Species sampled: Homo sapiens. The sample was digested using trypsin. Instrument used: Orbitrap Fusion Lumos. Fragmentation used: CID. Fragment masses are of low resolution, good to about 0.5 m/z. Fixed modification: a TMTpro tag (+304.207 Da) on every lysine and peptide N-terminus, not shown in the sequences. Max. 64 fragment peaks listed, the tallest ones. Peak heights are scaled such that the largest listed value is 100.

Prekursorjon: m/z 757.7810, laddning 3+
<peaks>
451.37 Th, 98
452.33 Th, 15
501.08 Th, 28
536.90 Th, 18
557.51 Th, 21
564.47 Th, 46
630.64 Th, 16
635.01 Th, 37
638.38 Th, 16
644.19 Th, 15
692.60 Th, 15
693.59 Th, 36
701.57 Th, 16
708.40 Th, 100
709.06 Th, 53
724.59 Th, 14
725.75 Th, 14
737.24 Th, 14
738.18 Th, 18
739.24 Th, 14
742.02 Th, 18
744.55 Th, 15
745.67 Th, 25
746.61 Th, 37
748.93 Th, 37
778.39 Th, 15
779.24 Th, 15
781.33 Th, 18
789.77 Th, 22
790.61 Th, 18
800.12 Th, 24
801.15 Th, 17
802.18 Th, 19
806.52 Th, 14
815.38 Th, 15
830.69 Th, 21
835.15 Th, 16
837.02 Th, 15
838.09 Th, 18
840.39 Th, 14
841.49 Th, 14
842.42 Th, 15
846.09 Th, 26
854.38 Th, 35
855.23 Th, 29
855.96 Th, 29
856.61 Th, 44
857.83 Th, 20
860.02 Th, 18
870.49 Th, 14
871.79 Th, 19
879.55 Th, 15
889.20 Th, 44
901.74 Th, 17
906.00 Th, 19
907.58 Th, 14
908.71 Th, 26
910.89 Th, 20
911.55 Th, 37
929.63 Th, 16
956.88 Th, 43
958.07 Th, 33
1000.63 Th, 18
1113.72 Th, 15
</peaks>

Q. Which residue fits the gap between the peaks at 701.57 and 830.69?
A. The spacing comes out at 129.12. That corresponds to glutamate (E), residue mass 129.04.

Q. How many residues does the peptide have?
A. A total of 15 residues.

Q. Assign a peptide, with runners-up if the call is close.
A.
1. ILLGEVALGNMYELK (99%)

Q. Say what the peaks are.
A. 708.40 -> b11 2+, 451.37 -> y1, 564.47 -> y2, 856.61 -> y4, 693.59 -> y3, 854.38 -> b13 2+, 501.08 -> b7 2+, 830.69 -> b5, 557.51 -> b8 2+, 1000.63 -> b7, 701.57 -> b4, 929.63 -> b6, 1113.72 -> b8, 452.33 -> y1 M+1

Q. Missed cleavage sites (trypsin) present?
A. It has none.

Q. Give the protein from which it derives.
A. Poly [ADP-ribose] polymerase 1 (PARP1, P09874), residues 919 to 933.

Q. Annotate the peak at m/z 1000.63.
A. For m/z 1000.63, the assignment is b7: the first 7 residues (ILLGEVA), charge 1+.

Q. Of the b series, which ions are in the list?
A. b4, b5, b6, b7, b8, b11 and b13.